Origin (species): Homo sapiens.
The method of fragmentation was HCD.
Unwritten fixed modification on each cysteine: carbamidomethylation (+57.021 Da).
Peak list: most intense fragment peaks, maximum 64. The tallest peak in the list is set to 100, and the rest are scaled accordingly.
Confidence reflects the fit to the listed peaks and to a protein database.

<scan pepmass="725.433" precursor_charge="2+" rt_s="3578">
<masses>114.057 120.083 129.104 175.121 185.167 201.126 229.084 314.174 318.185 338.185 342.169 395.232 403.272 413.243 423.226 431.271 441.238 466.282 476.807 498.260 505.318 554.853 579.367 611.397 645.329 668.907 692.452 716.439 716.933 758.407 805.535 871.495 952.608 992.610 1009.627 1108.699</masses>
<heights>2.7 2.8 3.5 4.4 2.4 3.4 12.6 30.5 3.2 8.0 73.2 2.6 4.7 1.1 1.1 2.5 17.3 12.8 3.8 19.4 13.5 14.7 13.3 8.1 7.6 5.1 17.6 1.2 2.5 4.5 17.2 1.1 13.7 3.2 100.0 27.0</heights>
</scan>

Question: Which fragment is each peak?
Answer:
1009.627,y8
342.169,b3
314.174,a3
1108.699,y9
498.260,b5
692.452,y5
441.238,b4
805.535,y6
554.853,y9++
952.608,y7
505.318,y8++
579.367,y4
466.282,y3
229.084,b2
611.397,y10++
338.185,y2
645.329,b6
668.907,y11++
403.272,y6++
175.121,y1
476.807,y7++
318.185,internal GFL
992.610,y8-NH3
120.083,imm. F
114.057,b1
431.271,internal GFLL
871.495,b8
423.226,b4-H2O
413.243,a4

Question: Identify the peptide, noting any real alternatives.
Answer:
#1 [+42.0106]-ADLVGFLLLKYR | 0.99